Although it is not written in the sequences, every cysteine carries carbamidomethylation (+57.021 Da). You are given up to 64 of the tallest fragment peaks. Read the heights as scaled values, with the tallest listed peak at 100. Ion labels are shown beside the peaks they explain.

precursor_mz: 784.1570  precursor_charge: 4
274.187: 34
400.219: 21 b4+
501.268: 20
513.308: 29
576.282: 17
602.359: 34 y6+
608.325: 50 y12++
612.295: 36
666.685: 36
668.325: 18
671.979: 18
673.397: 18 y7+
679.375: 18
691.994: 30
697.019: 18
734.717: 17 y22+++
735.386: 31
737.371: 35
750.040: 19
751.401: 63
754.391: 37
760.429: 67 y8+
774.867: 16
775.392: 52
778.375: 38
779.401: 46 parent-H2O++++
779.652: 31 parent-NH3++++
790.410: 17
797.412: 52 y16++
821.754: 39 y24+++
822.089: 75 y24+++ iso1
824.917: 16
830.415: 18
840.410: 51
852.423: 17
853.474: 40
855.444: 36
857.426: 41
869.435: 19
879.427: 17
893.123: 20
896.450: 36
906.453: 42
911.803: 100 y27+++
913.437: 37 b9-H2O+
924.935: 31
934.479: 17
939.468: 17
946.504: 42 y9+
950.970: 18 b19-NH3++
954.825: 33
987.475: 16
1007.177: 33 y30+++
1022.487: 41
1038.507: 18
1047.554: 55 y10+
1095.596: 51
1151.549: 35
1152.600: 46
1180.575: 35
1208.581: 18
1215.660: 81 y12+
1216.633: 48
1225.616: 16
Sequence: IGTQGNVNFGGRPQLPGSHPATWSAGGIISR picked at isotope +1 (confidence 85%)
Mods: none | Matched intensity: 38% | Protein match: Tyrosine-protein kinase SYK (SYK, P43405) | Protein positions: 262-292 | Protein's organism: Homo sapiens | Precursor neutral mass: 3132.599 Da (M+1 peak)

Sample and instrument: Sample: Homo sapiens. Sample conditions: material: colon mucosal biopsy (sigmoid colon); clinical group: healthy; treatment: formalin-fixed paraffin-embedded; time: 30 min at room temperature before stabilization; method: label-free nanoLC-MS/MS, Q Exactive Plus, positive HCD. Enzymatic digestion was performed using trypsin. Fragmentation was done with HCD.